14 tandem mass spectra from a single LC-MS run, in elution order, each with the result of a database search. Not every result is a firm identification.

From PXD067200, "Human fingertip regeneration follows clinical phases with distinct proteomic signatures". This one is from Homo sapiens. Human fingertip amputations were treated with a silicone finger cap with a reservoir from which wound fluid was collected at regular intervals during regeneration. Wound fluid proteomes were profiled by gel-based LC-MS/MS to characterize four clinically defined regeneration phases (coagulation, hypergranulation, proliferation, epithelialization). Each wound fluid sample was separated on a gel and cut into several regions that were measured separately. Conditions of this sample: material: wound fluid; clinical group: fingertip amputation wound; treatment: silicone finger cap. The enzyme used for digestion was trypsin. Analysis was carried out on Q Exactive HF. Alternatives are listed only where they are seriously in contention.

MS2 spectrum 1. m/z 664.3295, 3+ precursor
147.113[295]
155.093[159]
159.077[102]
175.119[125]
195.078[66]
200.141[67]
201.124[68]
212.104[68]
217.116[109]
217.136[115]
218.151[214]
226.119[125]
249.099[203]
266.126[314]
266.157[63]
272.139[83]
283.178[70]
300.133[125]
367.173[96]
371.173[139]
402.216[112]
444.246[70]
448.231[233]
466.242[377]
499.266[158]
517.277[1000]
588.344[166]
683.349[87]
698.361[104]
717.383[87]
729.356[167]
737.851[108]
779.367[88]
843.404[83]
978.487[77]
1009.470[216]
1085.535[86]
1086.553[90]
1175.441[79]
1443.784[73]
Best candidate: HQTVPQNTGGKNPDPW(ox)AK
P(correct): 65%
Lower-ranked matches: HQTVPQNTGGKNPDP(ox)WAK - 10%; anything else - 25%
The site of the modification is ambiguous.
Peak identities (first sequence): 147.11 y_1 | 159.08 internal-TG | 200.14 y_2-H2O | 201.12 y_2-NH3 | 212.10 internal-NP | 218.15 y_2 | 226.12 internal-PQ | 249.10 b_2-NH3 | 266.13 b_2 | 272.14 internal-PW(ox)-CO | 300.13 internal-PW(ox) | 367.17 b_3 | 371.17 internal-PW(ox)A | 402.22 y_3-H2O | 448.23 b_4-H2O | 466.24 b_4 | 499.27 y_4-H2O | 517.28 y_4 | 729.36 y_6 | 737.85 b_14^2+ | 843.40 y_7 | 1085.54 y_10

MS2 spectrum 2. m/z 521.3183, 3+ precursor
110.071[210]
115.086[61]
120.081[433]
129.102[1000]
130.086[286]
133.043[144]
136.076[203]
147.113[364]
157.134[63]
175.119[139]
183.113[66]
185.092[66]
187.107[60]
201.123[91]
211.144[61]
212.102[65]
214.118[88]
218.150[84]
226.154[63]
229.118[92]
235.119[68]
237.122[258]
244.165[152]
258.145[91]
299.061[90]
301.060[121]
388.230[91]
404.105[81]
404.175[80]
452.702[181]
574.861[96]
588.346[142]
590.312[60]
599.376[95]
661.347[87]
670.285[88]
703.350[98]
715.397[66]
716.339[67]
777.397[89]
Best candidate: QTALVELLK(cam)HKPK
P(correct): 15%
Lower-ranked matches: QTALVELLKHK(cam)PK - 10%; QTALVELLKH(cam)KPK - 10%; anything else - 65%
The site of the modification is ambiguous.
Peak identities (first sequence): 110.07 imm. H | 129.10 y_1-H2O | 130.09 y_1-NH3 | 147.11 y_1 | 212.10 b_2-H2O | 226.15 y_2-H2O | 244.17 y_2 | 574.86 y_9^2+

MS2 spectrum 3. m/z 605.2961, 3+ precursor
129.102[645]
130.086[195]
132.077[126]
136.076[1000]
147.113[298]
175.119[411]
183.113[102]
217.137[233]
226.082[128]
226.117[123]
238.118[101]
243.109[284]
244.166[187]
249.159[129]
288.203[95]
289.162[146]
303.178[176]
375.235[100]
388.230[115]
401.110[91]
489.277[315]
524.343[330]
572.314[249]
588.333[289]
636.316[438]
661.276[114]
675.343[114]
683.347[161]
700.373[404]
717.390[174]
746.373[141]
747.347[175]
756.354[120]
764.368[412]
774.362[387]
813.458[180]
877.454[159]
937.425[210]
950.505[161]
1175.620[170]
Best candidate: DN(deam)SKNTLYLQM(ox)NSLR
P(correct): 65%
Lower-ranked matches: DNSKN(deam)TLYLQM(ox)NSLR - 30%
The site of the modification is ambiguous.
Peak identities (first sequence): 136.08 imm. Y | 175.12 y_1 | 288.20 y_2 | 375.24 y_3 | 489.28 y_4 | 572.31 y_5-CH4SO | 636.32 y_5 | 661.28 b_6 | 700.37 y_6-CH4SO | 747.35 y_6-NH3 | 756.35 b_7-H2O | 764.37 y_6 | 774.36 b_7 | 813.46 y_7-CH4SO | 877.45 y_7 | 937.43 b_8

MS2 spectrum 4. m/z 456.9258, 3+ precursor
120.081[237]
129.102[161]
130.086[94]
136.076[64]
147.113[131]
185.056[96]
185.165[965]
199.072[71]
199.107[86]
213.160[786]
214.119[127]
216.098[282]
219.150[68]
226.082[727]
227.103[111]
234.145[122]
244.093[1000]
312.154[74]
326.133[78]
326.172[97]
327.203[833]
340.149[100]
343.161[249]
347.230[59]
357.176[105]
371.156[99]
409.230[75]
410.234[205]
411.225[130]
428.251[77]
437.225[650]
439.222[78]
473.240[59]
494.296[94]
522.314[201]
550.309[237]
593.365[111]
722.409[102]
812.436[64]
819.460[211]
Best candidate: (ac)-RTHLPEVFLSK
P(correct): 60%
Lower-ranked matches: anything else - 40%
Peak identities: 120.08 imm. F | 129.10 y_1-H2O | 130.09 y_1-NH3 | 147.11 y_1 | 234.15 y_2 | 326.17 internal-PEV | 347.23 y_3 | 409.23 a_3 | 410.23 y_7^2+ | 437.23 b_3 | 473.24 internal-PEVF | 494.30 y_4 | 522.31 a_4 | 550.31 b_4 | 593.37 y_5 | 722.41 y_6 | 819.46 y_7

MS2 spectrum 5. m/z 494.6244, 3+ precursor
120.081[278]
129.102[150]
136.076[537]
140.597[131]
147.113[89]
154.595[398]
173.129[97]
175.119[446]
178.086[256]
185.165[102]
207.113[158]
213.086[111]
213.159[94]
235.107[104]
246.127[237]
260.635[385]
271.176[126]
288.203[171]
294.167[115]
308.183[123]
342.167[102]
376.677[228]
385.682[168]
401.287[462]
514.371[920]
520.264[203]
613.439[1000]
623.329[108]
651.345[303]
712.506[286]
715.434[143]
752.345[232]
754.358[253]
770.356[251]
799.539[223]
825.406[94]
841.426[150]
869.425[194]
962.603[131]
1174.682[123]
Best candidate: R(me)HPDYSVVLLLR
P(correct): 80%
Lower-ranked matches: RHPD(me)YSVVLLLR - 5%
The site of the modification is ambiguous.
Peak identities (first sequence): 136.08 imm. Y | 154.60 b_2^2+ | 175.12 y_1 | 185.17 internal-VL-CO | 213.09 internal-PD | 213.16 internal-VL | 260.64 b_4^2+ | 271.18 y_2-NH3 | 288.20 y_2 | 308.18 b_2 | 342.17 b_5^2+ | 376.68 b_6-H2O^2+ | 385.68 b_6^2+ | 401.29 y_3 | 514.37 y_4 | 520.26 b_4 | 613.44 y_5 | 712.51 y_6 | 752.35 b_6-H2O | 770.36 b_6 | 799.54 y_7 | 841.43 a_7 | 869.43 b_7 | 962.60 y_8 | 1174.68 y_10

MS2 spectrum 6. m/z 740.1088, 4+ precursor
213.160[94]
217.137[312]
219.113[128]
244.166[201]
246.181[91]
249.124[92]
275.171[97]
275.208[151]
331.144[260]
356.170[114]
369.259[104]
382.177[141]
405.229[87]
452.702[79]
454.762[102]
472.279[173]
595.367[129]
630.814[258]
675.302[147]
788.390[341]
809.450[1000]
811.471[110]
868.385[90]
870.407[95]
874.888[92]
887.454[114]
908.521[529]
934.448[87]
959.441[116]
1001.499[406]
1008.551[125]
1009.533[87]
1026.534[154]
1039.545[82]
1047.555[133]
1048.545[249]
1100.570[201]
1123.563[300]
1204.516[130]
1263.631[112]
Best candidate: FN(deam)TANDDNVTQVRAFYVNVLNEEQR
P(correct): 30%
Lower-ranked matches: FNTANDDNVTQVRAFYVNVLNEEQR at M+1 - 25%; FNTANDDN(deam)VTQVRAFYVNVLNEEQR - 15%; FNTAN(deam)DDNVTQVRAFYVNVLNEEQR - 15%; anything else - 15%
Either deamidation, or the instrument picked a heavier isotope.
Peak identities (first sequence): 675.30 y_5 | 788.39 y_6 | 887.45 y_7 | 1001.50 y_8 | 1100.57 y_9 | 1263.63 y_10

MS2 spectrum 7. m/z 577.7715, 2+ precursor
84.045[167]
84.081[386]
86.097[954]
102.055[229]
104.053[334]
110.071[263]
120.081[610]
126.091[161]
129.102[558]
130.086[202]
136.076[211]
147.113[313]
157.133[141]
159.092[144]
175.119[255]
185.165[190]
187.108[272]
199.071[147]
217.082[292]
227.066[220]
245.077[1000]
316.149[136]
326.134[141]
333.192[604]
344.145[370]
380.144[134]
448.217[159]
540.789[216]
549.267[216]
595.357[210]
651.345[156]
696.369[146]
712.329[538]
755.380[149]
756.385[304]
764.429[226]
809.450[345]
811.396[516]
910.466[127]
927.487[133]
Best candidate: (ac)-SDVVYTDWK
P(correct): 85%
Lower-ranked matches: anything else - 15%
Formula: C53H75N11O18 | Precursor error: -0.6 ppm | Cleavages seen: 7 of 8
Peak identities: 84.08 imm. K-NH3 | 102.06 a_1 | 129.10 y_1-H2O | 130.09 y_1-NH3 | 136.08 imm. Y | 147.11 y_1 | 159.09 imm. W | 217.08 a_2 | 227.07 b_2-H2O | 245.08 b_2 | 316.15 a_3 | 326.13 b_3-H2O | 333.19 y_2 | 344.15 b_3 | 380.14 internal-YTD | 448.22 y_3 | 549.27 y_4 | 712.33 y_5 | 811.40 y_6 | 910.47 y_7

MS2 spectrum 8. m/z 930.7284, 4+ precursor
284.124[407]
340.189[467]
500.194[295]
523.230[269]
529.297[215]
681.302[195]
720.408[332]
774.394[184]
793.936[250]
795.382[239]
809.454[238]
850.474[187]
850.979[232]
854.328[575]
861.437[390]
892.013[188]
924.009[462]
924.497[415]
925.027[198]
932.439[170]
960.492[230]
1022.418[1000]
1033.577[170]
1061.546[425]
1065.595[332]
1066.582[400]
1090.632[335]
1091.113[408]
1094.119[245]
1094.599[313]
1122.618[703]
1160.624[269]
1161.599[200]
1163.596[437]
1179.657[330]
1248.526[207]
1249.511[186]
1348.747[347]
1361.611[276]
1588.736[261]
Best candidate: THTC(cam)PPC(cam)PAPELLGGPSVFLFPPK(carb)PKDTLM(ox)ISR
P(correct): 10%
Lower-ranked matches: THTC(cam)PPC(cam)PAPELLGGPSVFLFPPK(carb)P(ox)KDTLMISR - 5%; THTC(cam)PPC(cam)PAPELLGGP(ox)SVFLFPPK(carb)PKDTLMISR - 5%; THTC(cam)PPC(cam)PAPELLGGPSVFLFP(ox)PK(carb)PKDTLMISR - 5%; anything else - 75%
The site of the modification is ambiguous.
Peak identities (first sequence): 340.19 internal-PEL | 500.19 b_4 | 681.30 b_12^2+ | 854.33 b_7 | 1022.42 b_9 | 1066.58 y_18^2+ | 1248.53 b_11 | 1361.61 b_12 | 1588.74 b_15

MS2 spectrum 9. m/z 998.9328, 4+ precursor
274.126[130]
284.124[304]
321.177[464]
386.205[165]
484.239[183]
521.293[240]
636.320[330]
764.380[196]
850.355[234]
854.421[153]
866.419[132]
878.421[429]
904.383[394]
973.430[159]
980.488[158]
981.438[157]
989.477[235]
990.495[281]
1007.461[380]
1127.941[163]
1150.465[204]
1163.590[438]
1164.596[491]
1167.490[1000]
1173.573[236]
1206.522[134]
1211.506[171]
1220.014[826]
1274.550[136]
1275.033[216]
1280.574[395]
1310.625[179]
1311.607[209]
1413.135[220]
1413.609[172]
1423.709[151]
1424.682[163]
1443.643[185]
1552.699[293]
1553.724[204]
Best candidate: no peptide assigned

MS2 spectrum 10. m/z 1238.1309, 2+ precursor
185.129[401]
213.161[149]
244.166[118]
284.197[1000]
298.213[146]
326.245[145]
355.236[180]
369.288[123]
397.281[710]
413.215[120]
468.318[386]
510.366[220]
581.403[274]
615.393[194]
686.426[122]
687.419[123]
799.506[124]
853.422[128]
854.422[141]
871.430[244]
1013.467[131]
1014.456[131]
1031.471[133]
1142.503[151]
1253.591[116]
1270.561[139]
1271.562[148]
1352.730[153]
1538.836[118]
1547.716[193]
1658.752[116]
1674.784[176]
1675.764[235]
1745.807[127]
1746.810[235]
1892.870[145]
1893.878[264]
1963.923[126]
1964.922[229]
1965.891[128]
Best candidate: GLVLIAFSQYLQQ(-nh3)C(cam)PFDEHVK
P(correct): 20%
Lower-ranked matches: GLVLIAFSQYLQ(-nh3)QC(cam)PFDEHVK - 10%; anything else - 70%
The site of the modification is ambiguous.
Peak identities (first sequence): 853.42 y_7-H2O | 854.42 y_7-NH3 | 871.43 y_7 | 1013.47 y_8-H2O | 1014.46 y_8-NH3 | 1031.47 y_8 | 1142.50 y_9 | 1270.56 y_10 | 1271.56 y_10 M+1 | 1674.78 y_13

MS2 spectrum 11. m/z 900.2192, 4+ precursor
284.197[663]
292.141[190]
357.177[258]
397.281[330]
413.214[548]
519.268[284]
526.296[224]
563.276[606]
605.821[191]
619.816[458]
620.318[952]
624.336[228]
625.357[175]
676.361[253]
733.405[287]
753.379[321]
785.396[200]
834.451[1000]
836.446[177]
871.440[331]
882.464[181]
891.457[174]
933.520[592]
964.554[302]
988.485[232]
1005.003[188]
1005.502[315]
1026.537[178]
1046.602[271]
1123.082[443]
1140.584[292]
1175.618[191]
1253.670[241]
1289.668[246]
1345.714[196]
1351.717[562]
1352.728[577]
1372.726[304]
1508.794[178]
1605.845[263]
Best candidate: SGNTFRPEVHLLPPPSEELALNELVTLTC(cam)LAR plus an aluminium ion in place of three protons (+23.958 Da), site not determined
P(correct): 40%
Lower-ranked matches: anything else - 60%
Peak identities: 357.18 internal-LNE | 519.27 y_4 | 563.28 b_10^2+ | 619.82 b_11^2+ | 620.32 y_5 | 676.36 b_12^2+ | 733.41 y_6 | 834.45 y_7 | 933.52 y_8 | 988.49 b_9 | 1046.60 y_9 | 1351.72 b_12 | 1352.73 b_12 M+1

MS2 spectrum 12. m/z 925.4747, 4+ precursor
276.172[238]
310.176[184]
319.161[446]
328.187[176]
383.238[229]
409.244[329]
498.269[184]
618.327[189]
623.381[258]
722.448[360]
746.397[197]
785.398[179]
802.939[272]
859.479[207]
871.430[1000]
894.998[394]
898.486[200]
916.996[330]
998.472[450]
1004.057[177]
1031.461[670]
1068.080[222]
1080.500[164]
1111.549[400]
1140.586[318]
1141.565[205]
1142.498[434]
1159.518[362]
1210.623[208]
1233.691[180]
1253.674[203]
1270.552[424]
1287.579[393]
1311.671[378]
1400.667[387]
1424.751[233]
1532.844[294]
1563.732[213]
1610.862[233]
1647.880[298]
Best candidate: FKDLGEENFKALVLIAFAQYLQQC(cam)PFEDHVK at M+1
P(correct): 90%
Formula: C172H257N41O48S | Cleavages seen: 15 of 30
Peak identities: 276.17 b_2 | 383.24 y_3 | 498.27 y_4 | 746.40 b_13^2+ | 802.94 b_14^2+ | 859.48 b_15^2+ | 871.43 y_7 | 895.00 b_16^2+ | 1004.06 b_18^2+ | 1031.46 y_8 | 1068.08 b_19^2+ | 1080.50 b_9 | 1141.57 y_29^3+ | 1142.50 y_9-NH3 | 1159.52 y_9 | 1270.55 y_10-NH3 | 1287.58 y_10 | 1400.67 y_11 | 1563.73 y_12

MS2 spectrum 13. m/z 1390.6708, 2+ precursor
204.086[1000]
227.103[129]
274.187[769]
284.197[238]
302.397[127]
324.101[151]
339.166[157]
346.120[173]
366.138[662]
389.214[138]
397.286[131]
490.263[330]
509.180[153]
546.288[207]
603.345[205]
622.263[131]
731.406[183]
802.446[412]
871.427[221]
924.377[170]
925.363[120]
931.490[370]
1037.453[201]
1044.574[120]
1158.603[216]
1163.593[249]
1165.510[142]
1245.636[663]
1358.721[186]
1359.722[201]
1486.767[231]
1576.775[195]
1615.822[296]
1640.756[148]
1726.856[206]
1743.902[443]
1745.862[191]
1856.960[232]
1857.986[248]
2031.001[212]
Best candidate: not identified

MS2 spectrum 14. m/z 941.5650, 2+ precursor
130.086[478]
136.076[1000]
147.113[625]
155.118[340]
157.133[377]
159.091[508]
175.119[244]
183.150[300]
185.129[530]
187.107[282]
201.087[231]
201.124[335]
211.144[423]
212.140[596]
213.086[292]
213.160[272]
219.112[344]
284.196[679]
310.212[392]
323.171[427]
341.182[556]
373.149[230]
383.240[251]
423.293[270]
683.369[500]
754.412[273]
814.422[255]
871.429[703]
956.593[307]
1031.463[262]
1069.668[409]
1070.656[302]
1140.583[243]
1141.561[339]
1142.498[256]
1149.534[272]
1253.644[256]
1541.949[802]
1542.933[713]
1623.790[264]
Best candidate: (+26)-EGKPYLVLGLLWQVIK
P(correct): 35%
Lower-ranked matches: anything else - 65%
Peak identities: 130.09 y_1-NH3 | 136.08 imm. Y | 147.11 y_1 | 159.09 imm. W | 213.09 b_2 | 284.20 internal-LGL | 323.17 b_3-H2O | 341.18 b_3 | 956.59 y_8 | 1069.67 y_9 | 1541.95 y_13